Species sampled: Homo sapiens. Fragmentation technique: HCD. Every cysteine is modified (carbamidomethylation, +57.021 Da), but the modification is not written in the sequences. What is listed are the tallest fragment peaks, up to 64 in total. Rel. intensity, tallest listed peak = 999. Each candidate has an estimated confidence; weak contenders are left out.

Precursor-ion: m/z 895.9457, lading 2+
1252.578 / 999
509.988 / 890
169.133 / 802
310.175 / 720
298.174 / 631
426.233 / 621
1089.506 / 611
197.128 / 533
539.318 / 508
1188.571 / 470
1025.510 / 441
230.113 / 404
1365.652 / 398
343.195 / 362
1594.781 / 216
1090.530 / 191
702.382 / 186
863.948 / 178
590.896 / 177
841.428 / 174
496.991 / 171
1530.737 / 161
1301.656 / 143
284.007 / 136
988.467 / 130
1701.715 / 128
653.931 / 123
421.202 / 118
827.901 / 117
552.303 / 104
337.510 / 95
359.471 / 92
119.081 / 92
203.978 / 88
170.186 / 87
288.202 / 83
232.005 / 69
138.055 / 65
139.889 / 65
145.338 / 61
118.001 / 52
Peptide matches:
#1 PVTQLYTM(ox)TSTLEYK (very strong)
Molecular formula: C80H127N17O27S
Calculated mass: 1789.8808 Da
Mass error: -2.2 ppm
Intensity explained: 75%
From protein: CD166 antigen (ALCAM, Q13740)
Measured neutral mass: 1789.877 Da
Explained peaks:
169.13  a2
197.13  b2
230.11  int. TQ
298.17  b3
310.18  y2
343.20  int. TQL
421.20  y3-H2O
426.23  b4
539.32  b5
552.30  y4
702.38  b6
841.43  y7
863.95  p-CH4SO²⁺
988.47  y8
1025.51  y9-CH4SO
1089.51  y9
1188.57  y10-CH4SO
1252.58  y10
1301.66  y11-CH4SO
1365.65  y11
1594.78  y13